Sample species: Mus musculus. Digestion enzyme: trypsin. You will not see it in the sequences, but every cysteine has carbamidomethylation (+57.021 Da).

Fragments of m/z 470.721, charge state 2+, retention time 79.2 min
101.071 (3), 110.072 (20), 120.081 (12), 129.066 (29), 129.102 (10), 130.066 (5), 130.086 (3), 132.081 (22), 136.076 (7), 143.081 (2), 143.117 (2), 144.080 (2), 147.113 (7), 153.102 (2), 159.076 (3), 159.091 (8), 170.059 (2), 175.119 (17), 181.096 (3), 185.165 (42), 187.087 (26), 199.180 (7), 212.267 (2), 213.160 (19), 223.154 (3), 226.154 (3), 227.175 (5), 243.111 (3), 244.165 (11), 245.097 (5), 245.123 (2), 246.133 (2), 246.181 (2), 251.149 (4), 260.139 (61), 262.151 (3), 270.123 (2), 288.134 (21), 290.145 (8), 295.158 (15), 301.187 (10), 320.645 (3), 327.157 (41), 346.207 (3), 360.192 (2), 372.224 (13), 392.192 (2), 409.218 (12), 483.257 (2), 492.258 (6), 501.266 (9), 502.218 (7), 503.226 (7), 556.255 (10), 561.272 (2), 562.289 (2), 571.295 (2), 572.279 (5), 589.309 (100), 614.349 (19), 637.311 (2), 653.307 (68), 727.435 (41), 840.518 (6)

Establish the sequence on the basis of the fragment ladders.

Charge 2+ and m/z 470.721 put the neutral mass of the precursor at 939.427 Da.

The y-ion series, read from the C-terminus, with a start of 19.018 (water plus a proton):
y1 175.119: +156.101 = R
y2 262.151: +87.032 = S
y3 409.218: +147.067 = F
y4 556.255: +147.037 = M(+15.99)
y5 653.307: +97.052 = P
Step from the last y ion to MH+: 287.13 = a gap (could be M + R, or T + W, in either order)

These steps get as far as {287.13}PM(+15.99)FSR, leaving the gaps open.

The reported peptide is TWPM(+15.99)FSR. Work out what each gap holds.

- TW: calculated 287.127, observed 287.13
Its calculated mass is 939.427 Da, and the precursor gives 939.427.

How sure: secure, 99%
Interpreted peaks: imm F (120.081) | imm W (159.091) | y1 (175.119) | y2-NH3 (245.123) | a2 (260.139) | y2 (262.151) | b2-H2O (270.123) | b2 (288.134) | y5-CH4SO++ (295.158) | y5++ (327.157) | y3-NH3 (392.192) | y3 (409.218) | y4-CH4SO (492.258) | y4 (556.255) | y5-CH4SO (589.309) | y5 (653.307)